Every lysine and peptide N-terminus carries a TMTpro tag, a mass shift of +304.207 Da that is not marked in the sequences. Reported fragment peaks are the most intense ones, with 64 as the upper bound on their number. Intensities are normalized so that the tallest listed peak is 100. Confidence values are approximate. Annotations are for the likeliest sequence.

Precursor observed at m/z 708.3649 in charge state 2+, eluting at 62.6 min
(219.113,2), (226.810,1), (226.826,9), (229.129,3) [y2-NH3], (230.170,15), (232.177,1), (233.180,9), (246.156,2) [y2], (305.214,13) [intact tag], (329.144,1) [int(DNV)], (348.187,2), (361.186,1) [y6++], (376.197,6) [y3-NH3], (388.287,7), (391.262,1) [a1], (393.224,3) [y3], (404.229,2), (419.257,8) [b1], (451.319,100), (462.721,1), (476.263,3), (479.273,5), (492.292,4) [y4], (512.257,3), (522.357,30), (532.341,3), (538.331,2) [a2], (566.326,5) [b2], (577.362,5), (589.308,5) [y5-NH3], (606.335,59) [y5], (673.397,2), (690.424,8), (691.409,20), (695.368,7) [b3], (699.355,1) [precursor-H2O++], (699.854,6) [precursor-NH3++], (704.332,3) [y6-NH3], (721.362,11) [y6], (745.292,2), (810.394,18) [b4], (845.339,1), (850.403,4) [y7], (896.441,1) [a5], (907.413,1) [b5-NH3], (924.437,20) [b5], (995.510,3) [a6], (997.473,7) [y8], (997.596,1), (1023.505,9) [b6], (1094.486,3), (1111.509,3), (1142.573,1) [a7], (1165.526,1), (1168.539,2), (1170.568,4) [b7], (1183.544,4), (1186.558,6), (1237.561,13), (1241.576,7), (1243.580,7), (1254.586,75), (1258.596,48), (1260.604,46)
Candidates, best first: {"NFEDNVFAR": "confident, 99%"}
Chemical formula: C57[13C]7H95N15[15N]2O19
Mass error: -0.9 ppm
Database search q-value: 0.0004
Protein's organism: Bdellovibrio bacteriovorus
Precursor neutral mass: 1414.715 Da
Stretches of unproven order: A8-R9

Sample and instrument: Sample origin: Bdellovibrio bacteriovorus HD100. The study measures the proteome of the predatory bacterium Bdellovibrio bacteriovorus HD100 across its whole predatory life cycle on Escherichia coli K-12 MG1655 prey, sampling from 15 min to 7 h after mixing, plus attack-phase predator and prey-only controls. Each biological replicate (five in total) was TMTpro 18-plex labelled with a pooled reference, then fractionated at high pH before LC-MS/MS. The sample: strain: HD100 and K-12 MG1655; material: cell pellet; genotype: wild type; medium: Ca/HEPES buffer. Digested with trypsin. The mass spectrometer used for acquisition was Orbitrap Fusion Lumos.